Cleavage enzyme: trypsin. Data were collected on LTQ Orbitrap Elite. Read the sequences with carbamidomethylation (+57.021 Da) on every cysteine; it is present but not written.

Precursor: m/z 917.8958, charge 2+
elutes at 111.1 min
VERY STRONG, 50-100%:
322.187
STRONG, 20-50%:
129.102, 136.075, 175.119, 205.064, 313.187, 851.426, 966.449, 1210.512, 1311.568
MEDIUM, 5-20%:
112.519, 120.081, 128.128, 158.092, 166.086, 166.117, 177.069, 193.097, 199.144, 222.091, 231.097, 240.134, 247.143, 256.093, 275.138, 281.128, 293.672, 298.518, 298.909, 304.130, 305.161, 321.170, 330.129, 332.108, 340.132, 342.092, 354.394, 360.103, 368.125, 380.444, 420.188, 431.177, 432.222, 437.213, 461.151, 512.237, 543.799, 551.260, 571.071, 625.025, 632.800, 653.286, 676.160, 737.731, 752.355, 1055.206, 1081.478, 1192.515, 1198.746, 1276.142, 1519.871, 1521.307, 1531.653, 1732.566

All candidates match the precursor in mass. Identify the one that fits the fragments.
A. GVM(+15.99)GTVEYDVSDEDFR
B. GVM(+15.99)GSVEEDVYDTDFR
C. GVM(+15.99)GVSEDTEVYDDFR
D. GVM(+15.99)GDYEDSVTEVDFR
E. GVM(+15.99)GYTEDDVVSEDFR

The answer is E. Matched b and y ion counts: 5 for A, 6 for B, 5 for C, 5 for D and 12 for E.

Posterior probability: 99%
Assignments:
| m/z | ion |
|---|---|
| 175.119 | y1 |
| 322.187 | y2 |
| 437.213 | y3 |
| 653.286 | y5 |
| 752.355 | y6 |
| 851.426 | y7 |
| 966.449 | y8 |
| 1081.478 | y9 |
| 1210.512 | y10 |
| 1311.568 | y11 |
| 1531.653 | y13 |
| 304.130 | b3 |
| 158.092 | y1-17 |
| 305.161 | y2-17 |
| 420.188 | y3-17 |
| 1192.515 | y10-18 |
| 240.134 | b3-64 |
| 129.102 | a2 |
| 177.069 | int M(+15.99)G-28 |
| 199.144 | int VV |
| 205.064 | int M(+15.99)G |
| 231.097 | int TE |
| 330.129 | int DDV |
| 332.108 | int SED |
| 342.092 | int EDD-18 |
| 360.103 | int EDD |
| 368.125 | int M(+15.99)GY |
| 431.177 | int VSED |
| 461.151 | int TEDD |
| 120.081 | imm F |
| 136.075 | imm Y |